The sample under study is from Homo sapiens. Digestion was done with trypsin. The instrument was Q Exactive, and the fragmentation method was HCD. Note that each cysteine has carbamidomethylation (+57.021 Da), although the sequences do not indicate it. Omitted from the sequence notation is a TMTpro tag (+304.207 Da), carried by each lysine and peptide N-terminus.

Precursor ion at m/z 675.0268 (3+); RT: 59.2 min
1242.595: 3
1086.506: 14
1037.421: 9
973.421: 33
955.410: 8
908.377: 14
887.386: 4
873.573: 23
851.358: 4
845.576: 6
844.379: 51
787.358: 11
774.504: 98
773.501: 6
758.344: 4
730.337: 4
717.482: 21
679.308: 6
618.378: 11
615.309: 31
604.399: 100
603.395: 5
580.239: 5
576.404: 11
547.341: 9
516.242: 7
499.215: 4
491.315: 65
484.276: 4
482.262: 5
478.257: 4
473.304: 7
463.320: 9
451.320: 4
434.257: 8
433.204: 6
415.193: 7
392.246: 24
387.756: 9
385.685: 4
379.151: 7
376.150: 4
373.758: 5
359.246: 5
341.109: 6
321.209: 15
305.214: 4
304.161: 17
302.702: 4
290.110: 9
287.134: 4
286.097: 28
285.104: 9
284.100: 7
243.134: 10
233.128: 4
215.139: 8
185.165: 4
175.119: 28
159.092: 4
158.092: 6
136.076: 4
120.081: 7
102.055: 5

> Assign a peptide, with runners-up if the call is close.
SVIIGVIEGGDVM(ox)EER
Estimated confidence: very strong, 99%

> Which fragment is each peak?
102.055: imm(E)
158.092: y1-NH3
175.119: y1
215.139: int IE-CO
243.134: int IE
287.134: y2-NH3
304.161: y2
305.214: whole tag
392.246: b1
415.193: y3-H2O
433.204: y3
463.320: a2
473.304: b2-H2O
491.315: b2
516.242: y4-CH4SO
576.404: a3
580.239: y4
604.399: b3
615.309: y5-CH4SO
679.308: y5
717.482: b4
730.337: y6-CH4SO
774.504: b5
787.358: y7-CH4SO
844.379: y8-CH4SO
845.576: a6
851.358: y7
873.573: b6
908.377: y8
973.421: y9-CH4SO
1037.421: y9
1086.506: y10-CH4SO
1242.595: y12-CH4SO

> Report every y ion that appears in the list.
y1, y2, y3, y4, y5, y7, y8 and y9.